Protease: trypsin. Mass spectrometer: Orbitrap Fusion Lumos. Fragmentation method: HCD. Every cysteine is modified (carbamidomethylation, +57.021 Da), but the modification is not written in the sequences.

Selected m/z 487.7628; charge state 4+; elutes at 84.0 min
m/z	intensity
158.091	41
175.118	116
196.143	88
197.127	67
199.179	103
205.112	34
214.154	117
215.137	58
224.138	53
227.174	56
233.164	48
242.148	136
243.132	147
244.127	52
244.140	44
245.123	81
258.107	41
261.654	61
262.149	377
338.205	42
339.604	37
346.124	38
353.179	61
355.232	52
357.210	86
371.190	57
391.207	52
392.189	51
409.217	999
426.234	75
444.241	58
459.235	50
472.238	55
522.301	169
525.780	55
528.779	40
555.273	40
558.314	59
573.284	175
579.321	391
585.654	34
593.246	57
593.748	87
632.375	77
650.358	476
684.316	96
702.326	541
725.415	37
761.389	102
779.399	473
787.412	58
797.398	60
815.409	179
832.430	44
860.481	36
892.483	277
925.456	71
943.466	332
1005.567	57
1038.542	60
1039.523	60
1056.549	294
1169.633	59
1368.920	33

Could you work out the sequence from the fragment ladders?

Precursor: m/z 487.7628; charge: 4+; neutral mass: 1947.022 Da.

y fragments, read from the C-terminus, starting with one water and one proton (19.018):
y1 175.118: +156.100 = R
y2 262.149: +87.031 = S
y3 409.217: +147.068 = F
y4 522.301: +113.084 = L/I
y5 579.321: +57.020 = G
y6 650.358: +71.037 = A
y7 779.399: +129.041 = E
y8 892.483: +113.084 = L/I
y9 1005.567: +113.084 = L/I
What is left from the last y ion to MH+: 942.46 = a stretch that the mass alone does not identify

b series, read from the N-terminus, starting from a proton (1.007):
b2 244.127: +243.120 = tentatively D + K, or G + W, or R + S, order unknown
b3 357.210: +113.083 = L/I
b4 444.241: +87.031 = S
b5 573.284: +129.043 = E
b6 702.326: +129.042 = E
b7 815.409: +113.083 = L/I
b8 943.466: +128.057 = Q
b9 1056.549: +113.083 = L/I
b10 1169.633: +113.084 = L/I

What the steps support is [gap 243.120]LSEELQLLEAGLFSR; they leave the rest open. I and L are not distinguished.

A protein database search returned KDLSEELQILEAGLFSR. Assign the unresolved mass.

243.120 Da is KD, whose residues add up to 243.122.
The whole peptide comes to 1947.031 Da, against 1947.022 measured.

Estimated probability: 0.99
Ions assigned: y1+ 175.118; y2+ 262.149; y3+ 409.217; y3++ 205.112; y4+ 522.301; y4++ 261.654; y5+ 579.321; y6+ 650.358; y7+ 779.399; y8+ 892.483; y9+ 1005.567; b2+ 244.127; b3+ 357.210; b4+ 444.241; b5+ 573.284; b6+ 702.326; b7+ 815.409; b8+ 943.466; b8++ 472.238; b9+ 1056.549; b9++ 528.779; b10+ 1169.633; y1-NH3+ 158.091; y2-H2O+ 244.140; y2-NH3+ 245.123; y3-H2O+ 391.207; y3-NH3+ 392.189; y7-H2O+ 761.389; y10-H2O++ 558.314; y14-H2O++ 787.412; b4-H2O+ 426.234; b5-H2O+ 555.273; b6-H2O+ 684.316; b7-H2O+ 797.398; b8-H2O+ 925.456; b9-H2O+ 1038.542; b9-NH3+ 1039.523; internal IL-CO 199.179; internal LQ-CO 214.154; internal EL-CO 215.137; internal IL 227.174; internal LQ 242.148; internal EL 243.132; internal EAG 258.107; internal SEE 346.124; internal ELQ-H2O 353.179; internal LQI 355.232; internal ELQ 371.190